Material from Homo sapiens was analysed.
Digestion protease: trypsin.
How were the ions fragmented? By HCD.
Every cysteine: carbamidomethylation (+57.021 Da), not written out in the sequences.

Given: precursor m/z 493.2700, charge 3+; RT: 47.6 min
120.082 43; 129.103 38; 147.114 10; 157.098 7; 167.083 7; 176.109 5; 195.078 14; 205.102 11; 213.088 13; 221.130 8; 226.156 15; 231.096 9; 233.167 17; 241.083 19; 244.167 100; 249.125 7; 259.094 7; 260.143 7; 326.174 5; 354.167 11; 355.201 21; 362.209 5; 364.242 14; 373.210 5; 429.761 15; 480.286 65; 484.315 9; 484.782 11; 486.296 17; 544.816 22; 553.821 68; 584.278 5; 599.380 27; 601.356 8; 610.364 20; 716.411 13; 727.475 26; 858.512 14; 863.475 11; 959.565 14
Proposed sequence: EELFTMKLIEPK, probability 0.90
Modifications: none; Chemical formula: C68H112N14O20S; Cleavages seen: 10 of 11; Protein: PDZ domain-containing protein GIPC2 (GIPC2, Q8TF65); Residues: 188-199; Observed mass: 1476.788 Da; Order not fixed by the main ion series: none
Peak identities: 120.082: imm. F | 129.103: y1-H2O | 147.114: y1 | 221.130: int(FT-CO) | 226.156: y2-H2O | 231.096: a2 | 241.083: b2-H2O | 244.167: y2 | 249.125: int(FT) | 259.094: b2 | 260.143: int(MK) | 354.167: b3-H2O | 355.201: y3-H2O | 362.209: int(LFT) | 364.242: y6++ | 373.210: y3 | 429.761: y7++ | 480.286: y8++ | 484.315: int(KLIE) | 486.296: y4 | 544.816: y9-H2O++ | 553.821: y9++ | 599.380: y5 | 601.356: y10-H2O++ | 610.364: y10++ | 727.475: y6 | 858.512: y7 | 959.565: y8